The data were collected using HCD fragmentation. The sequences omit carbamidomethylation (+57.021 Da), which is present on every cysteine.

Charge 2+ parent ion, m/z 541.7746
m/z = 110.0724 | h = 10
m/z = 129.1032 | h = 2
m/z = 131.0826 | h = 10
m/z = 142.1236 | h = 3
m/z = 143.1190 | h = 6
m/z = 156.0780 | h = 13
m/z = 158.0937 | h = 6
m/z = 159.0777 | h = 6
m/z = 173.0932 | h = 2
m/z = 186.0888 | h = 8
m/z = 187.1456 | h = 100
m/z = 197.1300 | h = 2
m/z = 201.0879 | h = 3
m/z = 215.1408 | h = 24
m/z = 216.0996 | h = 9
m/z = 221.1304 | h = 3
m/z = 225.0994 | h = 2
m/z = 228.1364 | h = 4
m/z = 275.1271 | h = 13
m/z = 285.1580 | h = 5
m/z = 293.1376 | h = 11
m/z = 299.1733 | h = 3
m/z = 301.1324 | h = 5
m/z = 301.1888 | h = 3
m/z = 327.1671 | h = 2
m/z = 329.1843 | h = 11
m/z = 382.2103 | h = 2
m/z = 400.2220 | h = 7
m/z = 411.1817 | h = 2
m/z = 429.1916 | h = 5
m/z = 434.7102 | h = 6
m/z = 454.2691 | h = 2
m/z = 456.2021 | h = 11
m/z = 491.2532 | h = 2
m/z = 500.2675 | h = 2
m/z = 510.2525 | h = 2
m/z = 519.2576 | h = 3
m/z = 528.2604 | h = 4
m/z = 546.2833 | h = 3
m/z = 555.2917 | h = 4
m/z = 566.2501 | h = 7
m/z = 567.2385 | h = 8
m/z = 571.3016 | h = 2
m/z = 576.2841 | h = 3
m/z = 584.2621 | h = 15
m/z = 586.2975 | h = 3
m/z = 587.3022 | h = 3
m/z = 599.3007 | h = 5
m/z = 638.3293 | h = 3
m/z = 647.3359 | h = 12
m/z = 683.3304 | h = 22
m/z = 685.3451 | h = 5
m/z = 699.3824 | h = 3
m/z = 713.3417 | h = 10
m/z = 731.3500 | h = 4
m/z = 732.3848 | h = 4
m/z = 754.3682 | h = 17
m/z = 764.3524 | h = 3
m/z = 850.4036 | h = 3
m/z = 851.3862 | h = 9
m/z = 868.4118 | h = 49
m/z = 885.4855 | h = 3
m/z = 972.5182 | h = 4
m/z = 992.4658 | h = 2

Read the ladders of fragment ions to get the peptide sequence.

Precursor m/z = 541.7746, charge = 2+, neutral mass = 1081.535 Da.

In the y series, reading runs from the C-terminus and begins at water plus a proton (19.018):
y1 156.0780: +137.0602 = H
y2 293.1376: +137.0596 = H
y3 456.2021: +163.0645 = Y
y4 584.2621: +128.0600 = Q
y5 683.3304: +99.0683 = V
y6 754.3682: +71.0378 = A
y7 868.4118: +114.0436 = N
From the last y ion to the whole peptide (MH+): 214.13 = a gap (could be L/I + T, in either order)

From a start of one proton (1.007), the b ions read from the N-terminal end:
b2 215.1408: +214.1335 = a gap (could be L/I + T, in either order)
b3 329.1843: +114.0435 = N
b4 400.2220: +71.0377 = A

So far the sequence reads {214.1335}NAVQYHH, with masses in place of the unread parts.

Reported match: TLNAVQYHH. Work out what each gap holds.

TL accounts for the 214.1335 gap (calc. 214.132).
Whole peptide: calculated 1081.530 Da, measured 1081.535.

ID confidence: 99%
Annotation:
mz,ion
110.0724,imm. H
156.0780,y_1
158.0937,internal-NA-CO
186.0888,internal-NA
187.1456,a_2
197.1300,b_2-H2O
215.1408,b_2
228.1364,internal-LN
275.1271,y_2-H2O
285.1580,internal-NAV
293.1376,y_2
299.1733,internal-LNA
301.1324,internal-YH
301.1888,a_3
329.1843,b_3
382.2103,b_4-H2O
400.2220,b_4
429.1916,internal-QYH
434.7102,y_7^2+
456.2021,y_3
491.2532,y_8^2+
528.2604,internal-VQYH
566.2501,y_4-H2O
567.2385,y_4-NH3
584.2621,y_4
683.3304,y_5
754.3682,y_6
851.3862,y_7-NH3
868.4118,y_7